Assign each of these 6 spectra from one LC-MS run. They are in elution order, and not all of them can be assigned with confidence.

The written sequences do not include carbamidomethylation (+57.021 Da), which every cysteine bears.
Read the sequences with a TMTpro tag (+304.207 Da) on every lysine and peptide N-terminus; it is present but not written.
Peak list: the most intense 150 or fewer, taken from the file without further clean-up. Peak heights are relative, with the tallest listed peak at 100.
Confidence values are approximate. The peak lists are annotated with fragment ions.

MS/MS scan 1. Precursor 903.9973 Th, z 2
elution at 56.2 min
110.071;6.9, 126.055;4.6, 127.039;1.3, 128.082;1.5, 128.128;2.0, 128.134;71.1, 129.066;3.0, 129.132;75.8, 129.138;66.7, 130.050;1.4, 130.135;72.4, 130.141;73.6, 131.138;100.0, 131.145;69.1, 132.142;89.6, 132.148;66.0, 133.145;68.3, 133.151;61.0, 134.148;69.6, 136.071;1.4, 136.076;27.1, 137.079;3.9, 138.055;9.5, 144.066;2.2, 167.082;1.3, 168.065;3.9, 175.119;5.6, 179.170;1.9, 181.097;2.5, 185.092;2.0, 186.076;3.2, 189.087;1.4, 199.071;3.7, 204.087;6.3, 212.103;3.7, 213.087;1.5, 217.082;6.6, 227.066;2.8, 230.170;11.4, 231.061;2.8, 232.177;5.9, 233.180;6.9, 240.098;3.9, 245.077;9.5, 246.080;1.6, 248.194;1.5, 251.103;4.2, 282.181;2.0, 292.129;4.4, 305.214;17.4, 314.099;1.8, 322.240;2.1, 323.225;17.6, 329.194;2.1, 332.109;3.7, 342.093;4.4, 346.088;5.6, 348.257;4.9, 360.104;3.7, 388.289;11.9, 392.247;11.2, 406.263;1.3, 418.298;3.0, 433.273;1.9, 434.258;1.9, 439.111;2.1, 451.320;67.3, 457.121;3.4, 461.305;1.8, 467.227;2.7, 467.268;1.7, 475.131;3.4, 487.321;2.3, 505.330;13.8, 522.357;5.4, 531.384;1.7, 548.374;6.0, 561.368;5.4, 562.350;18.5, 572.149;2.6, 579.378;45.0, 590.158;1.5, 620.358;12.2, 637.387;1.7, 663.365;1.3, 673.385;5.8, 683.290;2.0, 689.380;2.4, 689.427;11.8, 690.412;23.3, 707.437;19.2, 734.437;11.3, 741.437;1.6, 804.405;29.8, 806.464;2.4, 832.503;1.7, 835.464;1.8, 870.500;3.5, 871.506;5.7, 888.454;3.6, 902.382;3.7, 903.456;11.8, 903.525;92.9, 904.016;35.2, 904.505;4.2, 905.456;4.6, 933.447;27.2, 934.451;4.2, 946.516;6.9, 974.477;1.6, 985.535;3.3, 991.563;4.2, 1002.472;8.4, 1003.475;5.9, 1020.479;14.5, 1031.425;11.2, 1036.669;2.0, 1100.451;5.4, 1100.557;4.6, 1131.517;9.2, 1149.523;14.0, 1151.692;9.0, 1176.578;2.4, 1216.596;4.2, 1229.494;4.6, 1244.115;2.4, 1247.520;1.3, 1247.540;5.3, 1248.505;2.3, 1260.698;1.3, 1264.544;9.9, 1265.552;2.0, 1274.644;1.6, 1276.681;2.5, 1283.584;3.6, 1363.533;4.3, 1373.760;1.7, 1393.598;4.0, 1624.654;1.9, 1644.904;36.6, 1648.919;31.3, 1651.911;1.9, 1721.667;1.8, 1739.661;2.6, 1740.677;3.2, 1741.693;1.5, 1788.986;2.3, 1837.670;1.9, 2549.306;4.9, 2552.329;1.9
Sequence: unassigned

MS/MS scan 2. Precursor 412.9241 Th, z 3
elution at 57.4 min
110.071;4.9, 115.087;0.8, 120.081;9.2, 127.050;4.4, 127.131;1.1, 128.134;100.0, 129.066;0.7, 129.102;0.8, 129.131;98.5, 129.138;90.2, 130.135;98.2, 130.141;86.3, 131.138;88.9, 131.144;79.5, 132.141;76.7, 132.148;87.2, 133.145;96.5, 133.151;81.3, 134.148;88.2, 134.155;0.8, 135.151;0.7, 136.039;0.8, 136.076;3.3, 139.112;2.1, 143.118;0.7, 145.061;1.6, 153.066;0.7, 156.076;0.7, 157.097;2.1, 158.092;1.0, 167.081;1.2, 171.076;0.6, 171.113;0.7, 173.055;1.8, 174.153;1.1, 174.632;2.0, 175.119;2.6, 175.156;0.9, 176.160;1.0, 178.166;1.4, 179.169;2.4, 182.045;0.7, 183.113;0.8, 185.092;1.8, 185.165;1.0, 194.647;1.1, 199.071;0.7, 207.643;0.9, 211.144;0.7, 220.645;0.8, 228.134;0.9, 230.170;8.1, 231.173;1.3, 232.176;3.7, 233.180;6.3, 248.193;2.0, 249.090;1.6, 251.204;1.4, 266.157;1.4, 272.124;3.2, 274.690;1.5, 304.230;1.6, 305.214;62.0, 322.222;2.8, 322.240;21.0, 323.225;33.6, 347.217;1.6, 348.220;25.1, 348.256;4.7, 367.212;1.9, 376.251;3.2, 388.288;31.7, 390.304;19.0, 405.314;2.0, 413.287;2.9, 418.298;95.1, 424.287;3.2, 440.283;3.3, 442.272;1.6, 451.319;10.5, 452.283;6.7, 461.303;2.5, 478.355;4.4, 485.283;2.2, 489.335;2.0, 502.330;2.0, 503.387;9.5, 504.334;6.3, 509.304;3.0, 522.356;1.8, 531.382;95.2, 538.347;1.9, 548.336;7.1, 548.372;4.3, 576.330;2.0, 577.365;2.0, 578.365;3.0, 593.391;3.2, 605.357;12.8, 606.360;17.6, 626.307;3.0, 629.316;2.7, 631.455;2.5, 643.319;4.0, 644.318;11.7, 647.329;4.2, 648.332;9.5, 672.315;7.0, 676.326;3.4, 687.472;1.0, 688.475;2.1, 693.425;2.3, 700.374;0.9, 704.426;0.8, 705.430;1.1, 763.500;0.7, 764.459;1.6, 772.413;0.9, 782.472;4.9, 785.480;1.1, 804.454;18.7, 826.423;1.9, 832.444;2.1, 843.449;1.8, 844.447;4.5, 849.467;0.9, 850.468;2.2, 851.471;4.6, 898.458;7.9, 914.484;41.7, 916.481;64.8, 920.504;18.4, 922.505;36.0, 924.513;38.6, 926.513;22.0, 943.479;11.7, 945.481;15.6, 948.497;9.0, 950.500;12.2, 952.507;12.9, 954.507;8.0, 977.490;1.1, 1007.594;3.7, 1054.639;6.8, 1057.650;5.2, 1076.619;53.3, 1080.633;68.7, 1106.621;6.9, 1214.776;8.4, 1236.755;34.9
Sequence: not identified

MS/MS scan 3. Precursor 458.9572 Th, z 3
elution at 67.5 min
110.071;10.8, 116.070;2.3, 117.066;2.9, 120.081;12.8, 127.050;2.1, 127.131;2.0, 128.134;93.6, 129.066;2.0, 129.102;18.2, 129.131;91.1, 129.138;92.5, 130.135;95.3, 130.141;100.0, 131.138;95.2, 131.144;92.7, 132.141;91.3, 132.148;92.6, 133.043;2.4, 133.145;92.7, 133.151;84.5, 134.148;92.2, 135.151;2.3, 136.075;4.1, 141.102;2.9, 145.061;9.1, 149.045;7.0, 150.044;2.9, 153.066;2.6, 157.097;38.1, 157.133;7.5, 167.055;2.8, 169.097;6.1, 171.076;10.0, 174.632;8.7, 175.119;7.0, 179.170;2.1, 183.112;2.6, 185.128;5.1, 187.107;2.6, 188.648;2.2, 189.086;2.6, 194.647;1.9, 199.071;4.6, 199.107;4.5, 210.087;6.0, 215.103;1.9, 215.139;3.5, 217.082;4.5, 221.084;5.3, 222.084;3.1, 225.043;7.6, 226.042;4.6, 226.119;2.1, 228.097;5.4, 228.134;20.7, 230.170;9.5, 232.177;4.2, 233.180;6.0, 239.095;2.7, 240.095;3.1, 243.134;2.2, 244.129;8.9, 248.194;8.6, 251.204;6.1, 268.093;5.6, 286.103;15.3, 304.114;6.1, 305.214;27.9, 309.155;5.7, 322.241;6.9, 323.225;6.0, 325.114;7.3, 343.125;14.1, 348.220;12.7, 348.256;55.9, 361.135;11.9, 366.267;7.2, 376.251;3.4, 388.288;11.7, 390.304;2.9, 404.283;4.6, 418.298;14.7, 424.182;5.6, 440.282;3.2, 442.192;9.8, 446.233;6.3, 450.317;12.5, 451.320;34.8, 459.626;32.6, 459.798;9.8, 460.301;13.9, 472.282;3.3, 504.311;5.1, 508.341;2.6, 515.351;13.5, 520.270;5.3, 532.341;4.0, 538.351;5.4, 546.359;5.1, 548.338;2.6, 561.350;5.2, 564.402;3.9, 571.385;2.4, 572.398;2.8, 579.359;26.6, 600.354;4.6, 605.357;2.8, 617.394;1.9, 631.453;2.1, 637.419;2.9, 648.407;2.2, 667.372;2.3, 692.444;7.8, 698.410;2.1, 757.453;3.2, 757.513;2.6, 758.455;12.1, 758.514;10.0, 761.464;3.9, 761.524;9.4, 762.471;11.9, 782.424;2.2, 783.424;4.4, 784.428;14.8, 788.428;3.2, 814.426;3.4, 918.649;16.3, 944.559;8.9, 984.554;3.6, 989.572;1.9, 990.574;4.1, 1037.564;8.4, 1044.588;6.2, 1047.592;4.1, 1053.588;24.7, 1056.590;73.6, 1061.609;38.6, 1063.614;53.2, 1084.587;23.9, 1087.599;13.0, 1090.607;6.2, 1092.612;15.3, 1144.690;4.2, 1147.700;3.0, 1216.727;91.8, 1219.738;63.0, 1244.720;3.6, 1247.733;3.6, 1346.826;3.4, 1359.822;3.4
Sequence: none found

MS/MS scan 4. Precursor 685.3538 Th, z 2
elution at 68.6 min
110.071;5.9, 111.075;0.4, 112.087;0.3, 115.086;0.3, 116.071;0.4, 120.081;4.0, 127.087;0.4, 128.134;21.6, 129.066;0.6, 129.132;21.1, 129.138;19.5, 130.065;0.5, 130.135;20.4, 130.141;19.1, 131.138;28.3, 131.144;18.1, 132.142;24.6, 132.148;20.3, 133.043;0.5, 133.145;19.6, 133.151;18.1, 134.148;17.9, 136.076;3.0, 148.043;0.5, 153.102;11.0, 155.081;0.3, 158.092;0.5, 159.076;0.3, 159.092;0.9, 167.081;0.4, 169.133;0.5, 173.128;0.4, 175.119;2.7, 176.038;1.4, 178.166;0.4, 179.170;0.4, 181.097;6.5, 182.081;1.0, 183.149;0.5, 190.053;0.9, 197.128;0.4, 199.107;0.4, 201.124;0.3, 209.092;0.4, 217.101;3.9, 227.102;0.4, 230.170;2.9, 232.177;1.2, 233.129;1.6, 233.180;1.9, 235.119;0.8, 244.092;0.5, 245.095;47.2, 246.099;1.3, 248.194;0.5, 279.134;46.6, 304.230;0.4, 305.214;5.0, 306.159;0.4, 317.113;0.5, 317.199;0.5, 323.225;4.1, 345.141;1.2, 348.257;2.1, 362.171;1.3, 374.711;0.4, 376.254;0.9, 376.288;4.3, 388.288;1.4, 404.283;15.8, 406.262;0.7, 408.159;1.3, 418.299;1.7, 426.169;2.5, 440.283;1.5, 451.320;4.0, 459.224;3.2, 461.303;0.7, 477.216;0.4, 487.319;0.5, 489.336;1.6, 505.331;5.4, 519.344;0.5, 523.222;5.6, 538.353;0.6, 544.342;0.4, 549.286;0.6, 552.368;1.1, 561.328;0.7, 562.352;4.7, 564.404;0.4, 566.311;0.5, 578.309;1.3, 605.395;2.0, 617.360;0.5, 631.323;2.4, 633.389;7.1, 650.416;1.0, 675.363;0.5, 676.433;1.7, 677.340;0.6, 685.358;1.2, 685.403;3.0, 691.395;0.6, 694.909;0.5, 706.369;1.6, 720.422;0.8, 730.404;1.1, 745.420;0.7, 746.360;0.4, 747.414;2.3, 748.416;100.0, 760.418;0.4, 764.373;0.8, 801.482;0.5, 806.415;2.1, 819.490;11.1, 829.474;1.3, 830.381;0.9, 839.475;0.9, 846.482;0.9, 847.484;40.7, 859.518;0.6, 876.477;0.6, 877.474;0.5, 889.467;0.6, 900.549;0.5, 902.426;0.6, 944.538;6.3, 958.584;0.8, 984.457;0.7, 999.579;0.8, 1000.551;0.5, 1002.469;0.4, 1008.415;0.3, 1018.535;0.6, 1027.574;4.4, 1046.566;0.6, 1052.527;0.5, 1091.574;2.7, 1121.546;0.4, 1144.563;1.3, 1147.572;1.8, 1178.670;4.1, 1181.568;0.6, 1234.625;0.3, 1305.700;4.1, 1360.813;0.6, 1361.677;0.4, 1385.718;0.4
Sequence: no peptide assigned

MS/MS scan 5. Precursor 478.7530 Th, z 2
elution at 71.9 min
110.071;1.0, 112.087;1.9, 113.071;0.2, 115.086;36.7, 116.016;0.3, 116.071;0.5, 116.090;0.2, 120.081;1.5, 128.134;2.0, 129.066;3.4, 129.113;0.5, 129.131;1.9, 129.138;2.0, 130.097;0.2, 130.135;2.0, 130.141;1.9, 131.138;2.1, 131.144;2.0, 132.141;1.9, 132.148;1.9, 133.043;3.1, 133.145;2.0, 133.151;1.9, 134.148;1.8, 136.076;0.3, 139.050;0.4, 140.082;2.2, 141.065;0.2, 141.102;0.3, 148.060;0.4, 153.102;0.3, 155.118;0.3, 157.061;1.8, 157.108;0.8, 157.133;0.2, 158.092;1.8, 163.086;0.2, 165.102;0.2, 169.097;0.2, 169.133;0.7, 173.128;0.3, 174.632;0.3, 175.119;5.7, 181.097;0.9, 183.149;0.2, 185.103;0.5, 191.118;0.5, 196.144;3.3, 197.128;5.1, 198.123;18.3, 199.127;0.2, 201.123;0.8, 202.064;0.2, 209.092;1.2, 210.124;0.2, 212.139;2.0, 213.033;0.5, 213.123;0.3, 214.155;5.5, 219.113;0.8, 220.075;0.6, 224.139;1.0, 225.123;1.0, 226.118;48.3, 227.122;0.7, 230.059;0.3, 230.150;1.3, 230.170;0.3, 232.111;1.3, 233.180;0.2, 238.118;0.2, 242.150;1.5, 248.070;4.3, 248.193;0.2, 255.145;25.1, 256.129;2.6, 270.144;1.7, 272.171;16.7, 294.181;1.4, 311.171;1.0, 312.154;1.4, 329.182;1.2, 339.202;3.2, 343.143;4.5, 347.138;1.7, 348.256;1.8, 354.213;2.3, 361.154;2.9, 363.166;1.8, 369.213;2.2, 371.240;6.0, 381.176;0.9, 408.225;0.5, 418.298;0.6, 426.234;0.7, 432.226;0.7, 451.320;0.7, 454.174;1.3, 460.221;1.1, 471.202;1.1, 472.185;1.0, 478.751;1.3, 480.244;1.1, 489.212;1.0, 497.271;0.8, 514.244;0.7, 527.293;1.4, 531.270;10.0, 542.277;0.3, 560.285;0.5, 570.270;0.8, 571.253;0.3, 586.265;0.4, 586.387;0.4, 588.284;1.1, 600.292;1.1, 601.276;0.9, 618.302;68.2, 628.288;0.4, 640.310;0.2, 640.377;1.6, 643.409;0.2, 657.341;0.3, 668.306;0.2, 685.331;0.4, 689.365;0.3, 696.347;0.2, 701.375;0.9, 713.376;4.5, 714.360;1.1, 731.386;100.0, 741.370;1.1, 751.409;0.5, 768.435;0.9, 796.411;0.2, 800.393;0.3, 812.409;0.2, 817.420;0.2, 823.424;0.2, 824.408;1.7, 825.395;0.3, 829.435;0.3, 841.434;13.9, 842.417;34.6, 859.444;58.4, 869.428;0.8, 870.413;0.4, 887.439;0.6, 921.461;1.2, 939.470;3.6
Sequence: no reliable match

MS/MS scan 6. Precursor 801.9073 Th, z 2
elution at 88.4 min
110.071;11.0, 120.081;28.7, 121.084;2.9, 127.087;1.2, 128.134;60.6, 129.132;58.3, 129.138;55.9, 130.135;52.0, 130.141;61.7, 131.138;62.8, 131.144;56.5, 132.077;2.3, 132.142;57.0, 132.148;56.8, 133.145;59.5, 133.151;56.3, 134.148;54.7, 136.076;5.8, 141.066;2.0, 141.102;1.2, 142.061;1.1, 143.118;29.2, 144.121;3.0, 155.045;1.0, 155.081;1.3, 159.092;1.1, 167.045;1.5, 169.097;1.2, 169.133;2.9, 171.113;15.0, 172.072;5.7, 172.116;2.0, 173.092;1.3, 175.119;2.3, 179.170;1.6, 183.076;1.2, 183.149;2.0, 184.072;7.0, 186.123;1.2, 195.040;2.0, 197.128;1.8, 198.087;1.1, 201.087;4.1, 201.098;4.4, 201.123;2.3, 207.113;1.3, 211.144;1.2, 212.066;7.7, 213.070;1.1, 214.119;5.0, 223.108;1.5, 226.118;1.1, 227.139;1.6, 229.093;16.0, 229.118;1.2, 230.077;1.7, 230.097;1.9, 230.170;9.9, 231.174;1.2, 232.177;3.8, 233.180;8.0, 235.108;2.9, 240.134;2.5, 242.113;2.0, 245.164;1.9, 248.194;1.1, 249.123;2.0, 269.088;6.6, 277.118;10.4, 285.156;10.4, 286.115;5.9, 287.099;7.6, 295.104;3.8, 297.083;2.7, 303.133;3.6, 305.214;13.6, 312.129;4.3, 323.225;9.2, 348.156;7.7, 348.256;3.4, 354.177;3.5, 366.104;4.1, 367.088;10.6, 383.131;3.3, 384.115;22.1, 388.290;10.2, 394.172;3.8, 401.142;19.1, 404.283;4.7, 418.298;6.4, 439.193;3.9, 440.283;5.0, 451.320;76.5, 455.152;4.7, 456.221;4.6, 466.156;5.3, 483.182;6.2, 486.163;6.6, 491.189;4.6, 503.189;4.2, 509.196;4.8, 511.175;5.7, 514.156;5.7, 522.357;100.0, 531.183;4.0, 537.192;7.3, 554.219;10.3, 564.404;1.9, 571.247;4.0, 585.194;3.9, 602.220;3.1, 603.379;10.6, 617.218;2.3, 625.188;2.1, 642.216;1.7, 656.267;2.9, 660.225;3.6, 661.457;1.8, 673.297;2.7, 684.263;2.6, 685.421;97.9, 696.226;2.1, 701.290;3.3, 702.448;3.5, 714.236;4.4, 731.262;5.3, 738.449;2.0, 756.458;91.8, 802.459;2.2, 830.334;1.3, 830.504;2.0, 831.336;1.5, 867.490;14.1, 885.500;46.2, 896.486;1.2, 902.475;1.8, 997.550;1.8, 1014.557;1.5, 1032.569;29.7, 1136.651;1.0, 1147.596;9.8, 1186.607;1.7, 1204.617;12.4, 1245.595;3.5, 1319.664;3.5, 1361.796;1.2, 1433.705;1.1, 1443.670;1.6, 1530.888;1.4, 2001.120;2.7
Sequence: not identified

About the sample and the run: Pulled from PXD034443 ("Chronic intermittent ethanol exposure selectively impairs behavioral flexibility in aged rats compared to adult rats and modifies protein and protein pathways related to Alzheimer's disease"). Origin (species): Rattus norvegicus. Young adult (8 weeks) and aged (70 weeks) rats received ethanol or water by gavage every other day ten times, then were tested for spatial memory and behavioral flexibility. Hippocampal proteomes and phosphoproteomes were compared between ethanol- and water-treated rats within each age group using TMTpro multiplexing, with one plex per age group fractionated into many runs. Sample conditions: material: hippocampus; time: aged (70 weeks old at start); tmt mix: ethanol gavage and water gavage rats; fraction: 21. Peptides were produced with trypsin as the protease. Mass spectrometer used: Q Exactive HF.